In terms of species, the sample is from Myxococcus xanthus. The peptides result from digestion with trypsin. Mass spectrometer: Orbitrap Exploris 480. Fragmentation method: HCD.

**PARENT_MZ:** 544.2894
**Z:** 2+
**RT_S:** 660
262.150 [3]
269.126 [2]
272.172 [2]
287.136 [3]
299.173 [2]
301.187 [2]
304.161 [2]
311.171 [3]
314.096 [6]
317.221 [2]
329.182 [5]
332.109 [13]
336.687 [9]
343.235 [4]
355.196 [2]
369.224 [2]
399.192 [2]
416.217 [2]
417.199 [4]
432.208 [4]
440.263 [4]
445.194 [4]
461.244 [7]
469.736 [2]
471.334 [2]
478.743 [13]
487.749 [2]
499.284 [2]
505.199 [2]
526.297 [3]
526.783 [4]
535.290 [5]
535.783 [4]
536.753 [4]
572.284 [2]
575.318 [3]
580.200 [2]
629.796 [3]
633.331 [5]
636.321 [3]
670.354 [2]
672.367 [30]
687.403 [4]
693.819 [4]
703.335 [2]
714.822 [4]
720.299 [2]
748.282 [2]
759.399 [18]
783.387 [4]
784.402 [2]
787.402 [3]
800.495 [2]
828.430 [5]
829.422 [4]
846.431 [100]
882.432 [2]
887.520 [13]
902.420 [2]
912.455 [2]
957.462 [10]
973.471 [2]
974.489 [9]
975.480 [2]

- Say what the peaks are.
  - y2, 304.161
- y5, 575.318
- y6, 672.367
- y6++, 336.687
- y7, 759.399
- y8, 846.431
- y9, 974.489
- y9++, 487.749
- b3, 329.182
- b4, 416.217
- y2-NH3, 287.136
- y9-NH3, 957.462
- y9-H2O++, 478.743
- b3-H2O, 311.171
- b4-NH3, 399.192
- a3, 301.187
- parent-H2O++, 535.290

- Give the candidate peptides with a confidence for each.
  IQSSPSAIER
Probability: 99%

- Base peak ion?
  m/z 846.431 is labelled y8, which refers to the last 8 residues (SSPSAIER), charge 1+.

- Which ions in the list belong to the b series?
  b3 and b4.

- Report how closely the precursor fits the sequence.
  The m/z calculates to 544.2907, so the error is -2.5 ppm.